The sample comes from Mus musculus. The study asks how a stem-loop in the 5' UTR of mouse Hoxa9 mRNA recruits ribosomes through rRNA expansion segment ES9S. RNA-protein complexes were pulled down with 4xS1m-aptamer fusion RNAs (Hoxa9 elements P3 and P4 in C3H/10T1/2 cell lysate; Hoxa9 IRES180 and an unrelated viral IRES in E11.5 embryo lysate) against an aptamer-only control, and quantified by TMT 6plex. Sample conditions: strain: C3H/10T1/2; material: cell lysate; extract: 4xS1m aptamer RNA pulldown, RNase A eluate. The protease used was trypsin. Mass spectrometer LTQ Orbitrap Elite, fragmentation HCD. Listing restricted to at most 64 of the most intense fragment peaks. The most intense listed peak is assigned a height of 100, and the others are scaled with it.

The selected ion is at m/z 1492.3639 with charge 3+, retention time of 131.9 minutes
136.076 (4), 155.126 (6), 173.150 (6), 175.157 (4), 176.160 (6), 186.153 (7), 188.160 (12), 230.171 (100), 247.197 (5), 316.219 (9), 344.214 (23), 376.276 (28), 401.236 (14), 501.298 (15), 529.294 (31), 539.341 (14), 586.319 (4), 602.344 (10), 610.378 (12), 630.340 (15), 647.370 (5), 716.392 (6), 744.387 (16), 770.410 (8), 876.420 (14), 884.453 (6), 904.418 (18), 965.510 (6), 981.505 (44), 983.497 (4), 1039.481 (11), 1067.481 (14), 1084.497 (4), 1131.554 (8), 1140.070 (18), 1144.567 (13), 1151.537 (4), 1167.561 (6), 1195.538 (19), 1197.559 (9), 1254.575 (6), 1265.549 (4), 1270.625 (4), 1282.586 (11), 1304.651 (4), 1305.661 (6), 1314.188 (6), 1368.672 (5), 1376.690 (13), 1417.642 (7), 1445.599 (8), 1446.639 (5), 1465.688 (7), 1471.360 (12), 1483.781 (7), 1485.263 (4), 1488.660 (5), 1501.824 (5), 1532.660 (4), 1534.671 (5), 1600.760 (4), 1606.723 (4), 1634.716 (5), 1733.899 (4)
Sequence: (tmt)-NGQTNC(cam)YQSYSTM(ox)SITDC(cam)RETGSSK(tmt)YPNC(cam)AYK(tmt)
Chance of being right: 99%
Runners-up: n/a
Molecular formula: C178[13C]12H295N48[15N]3O65S4
Bonds covered: 19 of 31
Protein: Ribonuclease pancreatic (RNASE1, P61823)
Residues: 93-124
Organism: Bos taurus
Observed mass: 4474.070 Da
Fragment assignments: [(230.171, "tag ion"), (981.505, "y6+"), (529.294, "b3+"), (376.276, "y1+"), (344.214, "b1+"), (1195.538, "b8+"), (1140.070, "y15++"), (904.418, "b6+"), (744.387, "b5+"), (501.298, "a3+"), (630.340, "b4+"), (876.420, "a6+"), (401.236, "b2+"), (1067.481, "b7+"), (539.341, "y2+"), (1144.567, "y7+"), (610.378, "y3+"), (1039.481, "a7+"), (602.344, "a4+"), (316.219, "a1+"), (1131.554, "y15-NH3++"), (770.410, "y4+"), (716.392, "a5+"), (884.453, "y5+"), (1501.824, "y8+"), (1304.651, "y18++"), (136.076, "Y immonium"), (1532.660, "b11+"), (1265.549, "b9-NH3+")]